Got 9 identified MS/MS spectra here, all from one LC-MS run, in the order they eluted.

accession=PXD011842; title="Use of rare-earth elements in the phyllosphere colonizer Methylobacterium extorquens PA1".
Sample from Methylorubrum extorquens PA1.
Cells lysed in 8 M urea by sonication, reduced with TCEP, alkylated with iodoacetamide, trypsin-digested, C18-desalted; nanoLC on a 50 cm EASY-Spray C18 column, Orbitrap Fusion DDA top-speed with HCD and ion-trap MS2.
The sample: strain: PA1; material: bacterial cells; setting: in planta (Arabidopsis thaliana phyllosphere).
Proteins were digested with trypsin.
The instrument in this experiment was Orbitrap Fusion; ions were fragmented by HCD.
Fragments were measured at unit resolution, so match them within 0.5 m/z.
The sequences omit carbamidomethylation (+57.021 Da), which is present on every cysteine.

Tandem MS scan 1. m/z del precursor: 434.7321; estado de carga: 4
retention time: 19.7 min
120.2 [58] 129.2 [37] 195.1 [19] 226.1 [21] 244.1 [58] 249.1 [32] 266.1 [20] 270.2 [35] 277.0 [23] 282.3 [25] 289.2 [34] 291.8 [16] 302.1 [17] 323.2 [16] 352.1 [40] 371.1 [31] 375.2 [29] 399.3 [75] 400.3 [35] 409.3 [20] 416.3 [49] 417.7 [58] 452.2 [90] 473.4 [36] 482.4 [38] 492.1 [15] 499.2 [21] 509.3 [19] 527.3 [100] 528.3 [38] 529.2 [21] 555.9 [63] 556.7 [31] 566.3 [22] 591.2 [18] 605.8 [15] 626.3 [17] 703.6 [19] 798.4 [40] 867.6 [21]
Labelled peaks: 244.1: y2+ +PK | 509.3: y4+ +HK | 566.3: y5+ +G | 703.6: y6+ +H | 417.7: y7++ +M | 482.4: y8++ +E | 555.9: y9++ +F | 270.2: b2+ +RL | 399.3: b3+ +E | 527.3: b4+ +Q | 626.3: b5+ +V | 452.2: b7++ +FE | 226.1: y2-H2O+ | 129.2: a1+ or y1-H2O+ | 120.2: immonium F | 528.3: b4+ isotope
Ranked matches:
- RLEQVFEMHGHKPK	almost certain, 99%
Modified residues: none
Molecular formula: C77H122N24O20S

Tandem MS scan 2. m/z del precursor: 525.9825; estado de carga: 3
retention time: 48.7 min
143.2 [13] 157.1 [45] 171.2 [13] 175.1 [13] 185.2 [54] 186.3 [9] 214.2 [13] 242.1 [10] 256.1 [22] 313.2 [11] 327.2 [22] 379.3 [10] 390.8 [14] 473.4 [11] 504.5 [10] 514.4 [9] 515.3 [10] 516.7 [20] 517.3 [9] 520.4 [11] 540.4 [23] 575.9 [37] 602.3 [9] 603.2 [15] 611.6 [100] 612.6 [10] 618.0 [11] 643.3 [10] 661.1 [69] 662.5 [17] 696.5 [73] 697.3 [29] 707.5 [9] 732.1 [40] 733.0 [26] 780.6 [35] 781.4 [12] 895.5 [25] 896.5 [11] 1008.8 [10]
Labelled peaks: 175.1: y1+ +R | 515.3: y4+ +LNI | 643.3: y5+ +K | 780.6: y6+ +H | 390.8: y6++ | 895.5: y7+ +D | 540.4: y9++ +AI | 575.9: y10++ +A | 611.6: y11++ +A | 661.1: y12++ +V | 696.5: y13++ +A | 732.1: y14++ +A | 185.2: b2+ +LA | 256.1: b3+ +A | 602.3: y11-H2O++ | 327.2: a4+ | 157.1: a2+ or y1-H2O+ | 781.4: y6+ isotope | 896.5: y7+ isotope
Ranked matches:
- LAAVAAAIDHKLNIR	almost certain, 99%
Modified residues: none
Molecular formula: C70H122N22O19

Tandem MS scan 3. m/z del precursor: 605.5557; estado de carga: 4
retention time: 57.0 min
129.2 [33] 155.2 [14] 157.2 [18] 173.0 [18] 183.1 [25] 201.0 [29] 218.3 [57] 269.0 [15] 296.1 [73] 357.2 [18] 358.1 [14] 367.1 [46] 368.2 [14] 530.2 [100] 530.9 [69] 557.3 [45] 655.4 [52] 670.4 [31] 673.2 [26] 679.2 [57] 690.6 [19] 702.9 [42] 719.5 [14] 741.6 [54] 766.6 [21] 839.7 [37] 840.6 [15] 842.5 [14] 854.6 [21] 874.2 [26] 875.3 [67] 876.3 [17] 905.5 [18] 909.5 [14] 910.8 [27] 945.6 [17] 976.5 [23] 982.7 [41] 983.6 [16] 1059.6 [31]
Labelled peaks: 218.3: y2+ +AK | 719.5: y7+ | 1059.6: y10+ +PDK | 839.7: y15++ | 875.3: y16++ +A | 910.8: y17++ +A | 982.7: y19++ +GS | 655.4: y19+++ | 679.2: y20+++ +A | 702.9: y21+++ +A | 201.0: b2+ +EA | 129.2: y1-H2O+ | 183.1: b2-H2O+ | 173.0: a2+ | 357.2: a4+ | 976.5: a11+ | 530.2: y10++ or y5-NH3+
Ranked matches:
- EALAAGSAAFDKLDPDKDGTLDAK	highly likely, 90%
Modified residues: none
Molecular formula: C104H167N27O39

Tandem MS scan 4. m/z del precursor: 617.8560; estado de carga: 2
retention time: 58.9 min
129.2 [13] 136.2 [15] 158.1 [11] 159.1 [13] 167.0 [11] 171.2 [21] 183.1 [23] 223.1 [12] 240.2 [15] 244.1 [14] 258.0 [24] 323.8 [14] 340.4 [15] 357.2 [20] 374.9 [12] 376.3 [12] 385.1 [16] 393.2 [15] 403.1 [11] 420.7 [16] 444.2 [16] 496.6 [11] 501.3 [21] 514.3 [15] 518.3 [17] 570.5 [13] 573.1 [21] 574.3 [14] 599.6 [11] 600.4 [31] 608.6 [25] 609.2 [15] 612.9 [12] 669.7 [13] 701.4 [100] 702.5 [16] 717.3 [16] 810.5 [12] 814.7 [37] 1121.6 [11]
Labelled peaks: 357.2: y3+ +PIK | 444.2: y4+ +S | 501.3: y5+ +G | 600.4: y6+ +V | 701.4: y7+ +T | 814.7: y8+ +L | 1121.6: y11+ +GSY | 171.2: b2+ +LG | 258.0: b3+ +S | 240.2: b3-H2O+ | 403.1: b4-H2O+ | 393.2: a4+ | 136.2: immonium Y | 702.5: y7+ isotope
Ranked matches:
- LGSYLTVGSPIK	almost certain, 99%
Modified residues: none
Molecular formula: C57H95N13O17

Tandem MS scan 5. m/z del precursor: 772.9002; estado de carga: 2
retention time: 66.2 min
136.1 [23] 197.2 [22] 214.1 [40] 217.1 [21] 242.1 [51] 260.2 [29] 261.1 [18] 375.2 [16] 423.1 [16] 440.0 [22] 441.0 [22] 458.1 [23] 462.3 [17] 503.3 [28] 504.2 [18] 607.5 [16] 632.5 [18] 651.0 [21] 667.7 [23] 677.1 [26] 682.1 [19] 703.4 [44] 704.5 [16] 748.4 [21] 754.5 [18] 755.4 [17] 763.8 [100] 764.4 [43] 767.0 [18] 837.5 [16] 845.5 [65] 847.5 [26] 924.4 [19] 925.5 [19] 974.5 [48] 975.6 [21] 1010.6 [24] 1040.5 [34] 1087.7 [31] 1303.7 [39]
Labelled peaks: 503.3: y5+ | 632.5: y6+ +E | 703.4: y7+ +A | 845.5: y9+ +AA | 974.5: y10+ +E | 1087.7: y11+ +I | 1303.7: y13+ +SE | 242.1: b2+ +QL | 754.5: b7-NH3+ | 214.1: a2+ | 763.8: p-H2O++ | 704.5: y7+ isotope | 975.6: y10+ isotope
Ranked matches:
- QLSEIEAAAESAVAR	almost certain, 99%
Modified residues: none
Molecular formula: C64H109N19O25

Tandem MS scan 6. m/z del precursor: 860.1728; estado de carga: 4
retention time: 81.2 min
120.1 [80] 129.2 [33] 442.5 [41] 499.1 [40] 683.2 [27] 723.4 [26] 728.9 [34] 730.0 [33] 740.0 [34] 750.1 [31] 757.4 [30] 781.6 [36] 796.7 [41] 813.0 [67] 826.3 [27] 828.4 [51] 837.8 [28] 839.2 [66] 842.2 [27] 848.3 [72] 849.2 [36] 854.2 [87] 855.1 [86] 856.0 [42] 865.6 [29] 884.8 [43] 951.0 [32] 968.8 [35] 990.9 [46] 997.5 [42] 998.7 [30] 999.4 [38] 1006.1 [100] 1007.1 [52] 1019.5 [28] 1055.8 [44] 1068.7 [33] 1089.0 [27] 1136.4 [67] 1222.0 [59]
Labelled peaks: 997.5: y9+ | 1068.7: y10+ +A | 1006.1: y28+++ | 129.2: b2+ +GA | 1136.4: b21++ | 1089.0: b31+++ | 990.9: y19++ or b28+++ | 120.1: immonium F | 998.7: y9+ isotope
Ranked matches:
- GAFFLADTHVRQDPSAEEIADVAIACANHVGR	highly likely, 90%
Modified residues: only the fixed ones
Molecular formula: C148H229N45O48S

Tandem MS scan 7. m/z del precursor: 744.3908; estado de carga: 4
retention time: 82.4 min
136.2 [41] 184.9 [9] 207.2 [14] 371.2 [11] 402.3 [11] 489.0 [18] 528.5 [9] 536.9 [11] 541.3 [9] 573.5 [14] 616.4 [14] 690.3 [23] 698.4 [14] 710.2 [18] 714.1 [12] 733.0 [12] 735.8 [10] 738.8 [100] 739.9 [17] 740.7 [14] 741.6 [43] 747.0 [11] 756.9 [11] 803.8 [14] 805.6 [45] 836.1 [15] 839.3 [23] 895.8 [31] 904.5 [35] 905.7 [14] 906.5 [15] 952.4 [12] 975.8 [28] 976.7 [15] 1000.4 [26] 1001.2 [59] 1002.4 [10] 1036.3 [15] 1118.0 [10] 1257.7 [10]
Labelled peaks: 690.3: y6+ | 805.6: y7+ +D | 904.5: y8+ +V | 573.5: y10++ +KL | 738.8: y13++ +ESD | 803.8: y14++ +E | 895.8: y16++ +IA | 952.4: y17++ +L | 1118.0: y20++ +YAP | 836.1: y23+++ +AEA | 541.3: b5+ | 741.6: b7+ +EA | 975.8: b9+ +YA | 536.9: b10++ +P | 906.5: b17-H2O++ | 839.3: y15++ or b23+++ | 1000.4: y18++ or y9-NH3+ | 1036.3: y19++ or b19++ | 136.2: immonium Y | 976.7: b9+ isotope
Ranked matches:
- RITVAEAYAPLIAEESDKLVDDDALTR	almost certain, 99%
Modified residues: none
Molecular formula: C129H212N34O46

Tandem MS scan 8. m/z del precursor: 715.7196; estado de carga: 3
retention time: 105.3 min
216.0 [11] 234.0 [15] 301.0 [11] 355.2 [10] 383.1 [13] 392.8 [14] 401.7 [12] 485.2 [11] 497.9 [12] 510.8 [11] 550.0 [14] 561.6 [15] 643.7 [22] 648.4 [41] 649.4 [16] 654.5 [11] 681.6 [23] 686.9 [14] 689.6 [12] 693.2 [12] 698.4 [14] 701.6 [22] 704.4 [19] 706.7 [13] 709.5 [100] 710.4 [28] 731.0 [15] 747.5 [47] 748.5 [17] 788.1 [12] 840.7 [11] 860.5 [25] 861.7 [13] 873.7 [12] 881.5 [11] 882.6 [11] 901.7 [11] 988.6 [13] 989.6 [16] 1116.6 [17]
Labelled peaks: 648.4: y6+ | 747.5: y7+ +V | 860.5: y8+ +I | 988.6: y9+ +Q | 1116.6: y10+ +Q | 873.7: y16++ | 643.7: b12++ | 550.0: y10-H2O++ | 709.5: p-H2O+++ | 649.4: y6+ isotope | 748.5: y7+ isotope
Ranked matches:
- QGDVSTLTNIQQIVSEVVSK	almost certain, 99%
Modified residues: none
Molecular formula: C91H157N25O34

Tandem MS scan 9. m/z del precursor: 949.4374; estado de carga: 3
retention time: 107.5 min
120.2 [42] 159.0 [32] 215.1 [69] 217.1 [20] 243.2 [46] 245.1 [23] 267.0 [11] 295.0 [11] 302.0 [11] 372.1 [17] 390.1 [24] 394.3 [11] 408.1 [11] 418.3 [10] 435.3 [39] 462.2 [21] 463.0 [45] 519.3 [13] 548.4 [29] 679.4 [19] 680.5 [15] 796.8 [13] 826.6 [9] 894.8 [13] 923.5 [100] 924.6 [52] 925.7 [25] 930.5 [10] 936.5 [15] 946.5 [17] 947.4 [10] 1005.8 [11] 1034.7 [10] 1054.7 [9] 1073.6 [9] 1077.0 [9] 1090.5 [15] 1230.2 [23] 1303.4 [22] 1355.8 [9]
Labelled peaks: 435.3: y3+ +PYR | 548.4: y4+ +L | 679.4: y5+ +M | 826.6: y6+ +F | 923.5: y7+ +P | 1090.5: y17++ | 243.2: b2+ +EL | 418.3: y3-NH3+ | 372.1: b3-H2O+ | 519.3: b4-H2O+ | 215.1: a2+ | 120.2: immonium F | 159.0: immonium W | 924.6: y7+ isotope
Ranked matches:
- ELFFMGINHICMDWEPFMLPYR	highly likely, 90%
Modified residues: only the fixed ones
Molecular formula: C133H188N30O32S4